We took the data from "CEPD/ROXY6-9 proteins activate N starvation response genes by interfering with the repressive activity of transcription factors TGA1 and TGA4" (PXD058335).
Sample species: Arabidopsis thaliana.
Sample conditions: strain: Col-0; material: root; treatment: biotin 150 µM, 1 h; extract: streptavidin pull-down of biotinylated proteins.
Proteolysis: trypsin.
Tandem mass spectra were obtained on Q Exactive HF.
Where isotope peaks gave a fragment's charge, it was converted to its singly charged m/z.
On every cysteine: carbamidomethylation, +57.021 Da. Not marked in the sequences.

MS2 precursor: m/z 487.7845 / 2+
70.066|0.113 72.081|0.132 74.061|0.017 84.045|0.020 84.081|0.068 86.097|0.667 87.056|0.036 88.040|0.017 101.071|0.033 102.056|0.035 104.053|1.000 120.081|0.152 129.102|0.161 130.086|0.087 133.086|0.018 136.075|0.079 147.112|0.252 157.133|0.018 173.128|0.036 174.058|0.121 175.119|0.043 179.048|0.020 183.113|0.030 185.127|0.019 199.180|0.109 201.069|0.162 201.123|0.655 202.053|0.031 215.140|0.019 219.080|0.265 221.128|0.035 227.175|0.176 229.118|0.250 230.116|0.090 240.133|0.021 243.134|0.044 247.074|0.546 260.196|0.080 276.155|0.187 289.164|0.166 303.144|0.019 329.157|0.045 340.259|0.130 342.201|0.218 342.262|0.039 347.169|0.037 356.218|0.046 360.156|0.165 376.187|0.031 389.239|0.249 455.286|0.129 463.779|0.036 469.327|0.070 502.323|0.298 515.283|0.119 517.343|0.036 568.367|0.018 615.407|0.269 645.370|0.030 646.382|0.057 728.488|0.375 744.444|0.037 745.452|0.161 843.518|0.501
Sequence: MDLLLLEK (99%)
Modifications: none | Cleavages seen: 7 of 7 | Measured neutral mass: 973.554 Da
What each peak is:
y1 +K 147.112
y2 +E 276.155
y3 +L 389.239
y4 +L 502.323
y5 +L 615.407
y6 +L 728.488
y7 +D 843.518
b2 +MD 247.074
b3 +L 360.156
y1-H2O 129.102
y1-NH3 130.086
a2 219.080
internal LL-CO 199.180
internal DL-CO 201.123
internal LE-CO 215.140
internal LL 227.175
internal DL 229.118
internal LE 243.134
internal LLL 340.259
internal DLL 342.201
internal LLE 356.218
internal DLLL 455.286
imm E-H2O 84.045
imm K-NH3 84.081
imm L/I 86.097
imm D 88.040
imm E 102.056
imm M 104.053